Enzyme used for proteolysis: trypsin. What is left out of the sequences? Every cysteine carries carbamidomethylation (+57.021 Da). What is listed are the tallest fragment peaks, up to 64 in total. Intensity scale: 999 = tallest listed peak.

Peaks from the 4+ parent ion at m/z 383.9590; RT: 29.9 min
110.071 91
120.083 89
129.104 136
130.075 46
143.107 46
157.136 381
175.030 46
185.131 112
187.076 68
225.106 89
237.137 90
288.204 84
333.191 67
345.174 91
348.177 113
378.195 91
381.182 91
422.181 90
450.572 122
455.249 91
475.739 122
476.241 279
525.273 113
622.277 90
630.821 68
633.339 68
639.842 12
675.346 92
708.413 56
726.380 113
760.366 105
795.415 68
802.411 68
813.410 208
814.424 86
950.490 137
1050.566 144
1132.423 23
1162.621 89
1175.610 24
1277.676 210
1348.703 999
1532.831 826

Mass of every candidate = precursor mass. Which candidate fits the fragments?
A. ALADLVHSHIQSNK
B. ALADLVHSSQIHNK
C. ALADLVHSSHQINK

Answer: A (ALADLVHSHIQSNK). Matched b and y fragment ions: 11 for A, 9 for B and 9 for C.

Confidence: 99%
Matched peaks:
- y3, 348.18
- y4, 476.24
- y6, 726.38
- y7, 813.41
- y8, 950.49
- y8++, 475.74
- y9++, 525.27
- y10, 1162.62
- y11, 1277.68
- y12, 1348.70
- b2, 185.13
- y1-H2O, 129.10
- y7-H2O, 795.42
- y11-NH3++, 630.82
- a2, 157.14
- int(VH), 237.14
- immonium H, 110.07
- y7 iso1, 814.42